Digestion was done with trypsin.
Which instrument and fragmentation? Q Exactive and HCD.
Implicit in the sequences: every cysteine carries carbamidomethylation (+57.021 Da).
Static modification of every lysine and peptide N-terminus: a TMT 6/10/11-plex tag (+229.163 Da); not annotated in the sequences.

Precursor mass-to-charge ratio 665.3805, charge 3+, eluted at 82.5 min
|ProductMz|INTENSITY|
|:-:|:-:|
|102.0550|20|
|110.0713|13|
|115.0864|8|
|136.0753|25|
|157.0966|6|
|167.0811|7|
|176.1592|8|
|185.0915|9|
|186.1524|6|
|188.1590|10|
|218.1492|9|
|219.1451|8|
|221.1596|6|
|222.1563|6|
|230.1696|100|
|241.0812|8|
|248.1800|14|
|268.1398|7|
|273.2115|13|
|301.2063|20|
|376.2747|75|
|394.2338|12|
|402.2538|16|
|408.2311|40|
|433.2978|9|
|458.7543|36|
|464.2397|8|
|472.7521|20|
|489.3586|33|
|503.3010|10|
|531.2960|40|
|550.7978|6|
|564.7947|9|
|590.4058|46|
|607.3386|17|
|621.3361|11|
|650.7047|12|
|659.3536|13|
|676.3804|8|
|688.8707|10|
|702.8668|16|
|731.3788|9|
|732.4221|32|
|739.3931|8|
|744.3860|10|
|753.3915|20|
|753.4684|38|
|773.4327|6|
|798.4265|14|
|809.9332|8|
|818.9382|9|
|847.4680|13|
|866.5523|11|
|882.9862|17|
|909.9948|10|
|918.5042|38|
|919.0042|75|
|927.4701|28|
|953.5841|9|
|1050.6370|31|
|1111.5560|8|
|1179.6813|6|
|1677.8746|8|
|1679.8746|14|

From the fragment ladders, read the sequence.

A precursor at m/z 665.3805 with charge 3+ means a neutral mass of 1993.120 Da.

y series, C-terminal end first, starting from the mass of water plus a proton (19.018):
y1 376.2747: +357.2569 = K(+229.16)
y2 489.3586: +113.0839 = L/I
y3 590.4058: +101.0472 = T
y4 753.4684: +163.0626 = Y
y5 866.5523: +113.0839 = L/I
y6 953.5841: +87.0318 = S
y7 1050.6370: +97.0529 = P
y8 1179.6813: +129.0443 = E
From the last y ion to the intact peptide (MH+): 814.45 = an unresolved gap

Reading from the N-terminal end, the b series starts at a proton (1.007):
b1 301.2063: +300.1990 = A with the terminal +229.16
b2 402.2538: +101.0475 = T
b3 531.2960: +129.0422 = E
b4 659.3536: +128.0576 = Q

Given the precursor mass, the b ion at 659.3536 and the y ion at 1179.6813 break bonds that are 156.10 apart: R

The matched sequence, ATEQREPSLYTIK, has a theoretical mass of 1993.125 Da. The mass differences alone cannot distinguish L from I.

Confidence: 0.99
What each peak is:
- immonium E, 102.06
- immonium Y, 136.08
- internal PS-CO, 157.10
- internal PS-H2O, 167.08
- internal PS, 185.09
- cleaved tag, 230.17
- a1, 273.21
- b1, 301.21
- y1, 376.27
- b2, 402.25
- b5++, 408.23
- b6-NH3++, 464.24
- b6++, 472.75
- y2, 489.36
- a3, 503.30
- b3, 531.30
- b8++, 564.79
- y3, 590.41
- b9++, 621.34
- b4, 659.35
- b10++, 702.87
- y10++, 732.42
- b11-H2O++, 744.39
- b11++, 753.39
- y4, 753.47
- b5-NH3, 798.43
- b12++, 809.93
- y12++, 847.47
- y5, 866.55
- b6-NH3, 927.47
- y6, 953.58
- y7, 1050.64
- b8-NH3, 1111.56
- y8, 1179.68